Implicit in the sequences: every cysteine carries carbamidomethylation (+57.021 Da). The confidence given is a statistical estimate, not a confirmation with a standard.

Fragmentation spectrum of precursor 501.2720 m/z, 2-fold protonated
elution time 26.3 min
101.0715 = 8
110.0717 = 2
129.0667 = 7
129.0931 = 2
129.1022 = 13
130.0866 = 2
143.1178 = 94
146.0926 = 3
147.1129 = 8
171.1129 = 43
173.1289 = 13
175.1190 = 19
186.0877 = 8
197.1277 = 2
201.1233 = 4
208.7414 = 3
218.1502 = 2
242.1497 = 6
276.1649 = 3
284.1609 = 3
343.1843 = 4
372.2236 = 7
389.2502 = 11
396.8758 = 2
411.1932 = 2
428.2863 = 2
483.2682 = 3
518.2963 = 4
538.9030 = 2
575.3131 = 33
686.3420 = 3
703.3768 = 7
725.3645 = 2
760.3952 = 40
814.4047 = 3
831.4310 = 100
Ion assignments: 175.1190 is y1, 276.1649 is y2, 389.2502 is y3, 518.2963 is y4, 575.3131 is y5, 703.3768 is y6, 760.3952 is y7, 831.4310 is y8, 171.1129 is b2, 242.1497 is b3, 372.2236 is y3-NH3, 686.3420 is y6-NH3, 343.1843 is y6-H2O++, 814.4047 is y8-NH3, 143.1178 is a2, 129.0667 is int(AG), 186.0877 is int(GQ), 101.0715 is Imm-Q
Proposed peptide: AVAGQGELTR, 0.99
Monoisotopic mass: 1000.5302 Da
Mass error: -0.7 ppm
Protein: Cingulin (CGN, Q9P2M7)
Position in protein: 357-366
Species: Homo sapiens
Residues whose order the peaks leave open: A1-V2

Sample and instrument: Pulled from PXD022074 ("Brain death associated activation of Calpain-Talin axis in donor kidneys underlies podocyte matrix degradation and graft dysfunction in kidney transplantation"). Material from Homo sapiens was analysed. The sample: run type: fraction series; material: kidney cortex biopsy, pooled; fraction: gel slice 06. Cleaved with trypsin. The experiment used Q Exactive HF as its mass spectrometer.